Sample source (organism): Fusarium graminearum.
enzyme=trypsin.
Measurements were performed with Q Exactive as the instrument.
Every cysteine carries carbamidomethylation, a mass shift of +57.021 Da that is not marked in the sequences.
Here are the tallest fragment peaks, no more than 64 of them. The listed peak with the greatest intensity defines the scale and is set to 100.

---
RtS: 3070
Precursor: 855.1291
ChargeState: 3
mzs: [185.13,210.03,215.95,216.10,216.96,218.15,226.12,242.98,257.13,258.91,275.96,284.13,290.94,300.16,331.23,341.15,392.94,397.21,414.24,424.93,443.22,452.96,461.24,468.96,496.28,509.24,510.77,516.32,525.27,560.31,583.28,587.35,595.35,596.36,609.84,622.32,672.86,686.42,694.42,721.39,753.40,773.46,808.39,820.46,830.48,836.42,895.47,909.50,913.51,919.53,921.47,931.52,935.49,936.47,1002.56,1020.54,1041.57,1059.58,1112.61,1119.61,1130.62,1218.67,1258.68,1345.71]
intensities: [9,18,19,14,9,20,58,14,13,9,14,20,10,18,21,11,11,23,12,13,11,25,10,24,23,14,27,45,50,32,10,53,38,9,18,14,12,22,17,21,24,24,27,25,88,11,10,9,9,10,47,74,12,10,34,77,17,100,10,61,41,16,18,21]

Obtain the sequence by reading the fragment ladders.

Precursor: m/z 855.1291; charge: 3+; neutral mass: 2562.365 Da.

y series (read from the C-terminus; start 19.018, water plus a proton):
y2 218.15: +199.13 = a gap that may be A + K (this step gives no order)
y3 331.23: +113.08 = L/I
y5 516.32: +185.09 = a gap that may be A + N, or G + Q (this step gives no order)
y6 587.35: +71.03 = A
y7 686.42: +99.07 = V
y8 773.46: +87.04 = S
y9 830.48: +57.02 = G
y10 931.52: +101.04 = T
y11 1002.56: +71.04 = A
y12 1059.58: +57.02 = G
y13 1130.62: +71.04 = A
y? 1258.68: +128.06 = a gap that may be Q, or A + G (this step gives no order)
y? 1345.71: +87.03 = S
Last y -> MH+ (whole peptide): 1217.66 = a gap, left open

b series, read from the N-terminus, beginning at a proton (1.007):
b2 185.13: +184.12 = a gap that may be A + L/I (this step gives no order)
b3 300.16: +115.03 = D
b4 397.21: +97.05 = P
b5 525.27: +128.06 = Q
b6 622.32: +97.05 = P
b? 808.39: +186.07 = a gap that may be W, or A + D, or E + G (this step gives no order)
b? 921.47: +113.08 = L/I
b? 1020.54: +99.07 = V
b? 1119.61: +99.07 = V
b? 1218.67: +99.06 = V

Putting the steps together: [184.12 Da]DPQP[186.07 Da]LVVVS[128.06 Da]AGATGSVA[185.09 Da]L[199.13 Da]. This is not a full sequence. Read L as L or I.

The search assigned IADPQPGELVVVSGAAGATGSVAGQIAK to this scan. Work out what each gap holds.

Gap 184.12 -> IA (184.121)
Gap 186.07 -> GE (186.064)
Gap 128.06 -> GA (128.059)
Gap 185.09 -> GQ (185.080)
Gap 199.13 -> AK (199.132)
Peptide mass: 2562.365 Da (calculated).

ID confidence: almost certain
Identified fragments:
  185.13 b2
  216.10 int. SGA
  218.15 y2
  226.12 int. PQ
  257.13 int. AGQ
  284.13 int. ADP
  300.16 b3
  331.23 y3
  341.15 int. DPQ
  397.21 b4
  496.28 int. PGELV
  509.24 int. PQPGE
  516.32 y5
  525.27 b5
  587.35 y6
  595.35 int. PGELVV
  622.32 b6
  686.42 y7
  773.46 y8
  808.39 b8
  830.48 y9
  913.51 y10-H2O
  921.47 b9
  931.52 y10
  1002.56 y11
  1020.54 b10
  1041.57 y12-H2O
  1059.58 y12
  1112.61 y13-H2O
  1119.61 b11
  1130.62 y13
  1218.67 b12
  1258.68 y15
  1345.71 y16